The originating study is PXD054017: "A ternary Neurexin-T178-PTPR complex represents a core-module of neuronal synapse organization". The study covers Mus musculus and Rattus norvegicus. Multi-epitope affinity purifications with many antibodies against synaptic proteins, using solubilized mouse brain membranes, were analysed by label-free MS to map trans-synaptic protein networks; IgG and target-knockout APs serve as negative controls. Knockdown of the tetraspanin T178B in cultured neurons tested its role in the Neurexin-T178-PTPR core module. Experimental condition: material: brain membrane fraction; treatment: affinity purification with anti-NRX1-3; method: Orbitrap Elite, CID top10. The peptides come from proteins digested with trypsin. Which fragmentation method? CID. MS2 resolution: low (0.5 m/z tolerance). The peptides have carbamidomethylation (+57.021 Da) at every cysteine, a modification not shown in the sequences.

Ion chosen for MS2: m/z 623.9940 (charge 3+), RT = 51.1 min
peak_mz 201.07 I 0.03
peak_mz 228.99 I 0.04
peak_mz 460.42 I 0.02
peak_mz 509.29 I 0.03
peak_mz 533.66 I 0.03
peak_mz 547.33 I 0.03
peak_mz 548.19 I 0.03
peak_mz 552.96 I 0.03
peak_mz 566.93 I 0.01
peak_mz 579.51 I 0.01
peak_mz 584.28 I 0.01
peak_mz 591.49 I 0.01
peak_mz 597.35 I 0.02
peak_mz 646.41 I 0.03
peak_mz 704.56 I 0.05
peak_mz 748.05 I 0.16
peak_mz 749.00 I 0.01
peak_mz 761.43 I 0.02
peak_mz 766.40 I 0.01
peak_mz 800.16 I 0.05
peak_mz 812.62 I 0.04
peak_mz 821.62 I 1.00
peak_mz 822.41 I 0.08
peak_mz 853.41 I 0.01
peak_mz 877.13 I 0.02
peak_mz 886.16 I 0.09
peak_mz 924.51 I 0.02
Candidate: VEFSGNPSKYDVSVTLK
Reliability: confident, 99%
Mods: none | Formula: C84H132N20O28 | Share of listed intensity explained: 80% | Bonds covered: 8 of 16 | Measured neutral mass: 1868.960 Da
Explained peaks:
201.07  a2
228.99  b2
547.33  y5
646.41  y6
704.56  y13++
748.05  y14++
761.43  y7
812.62  y15-H2O++
821.62  y15++
877.13  y16-H2O++
886.16  y16++
924.51  y8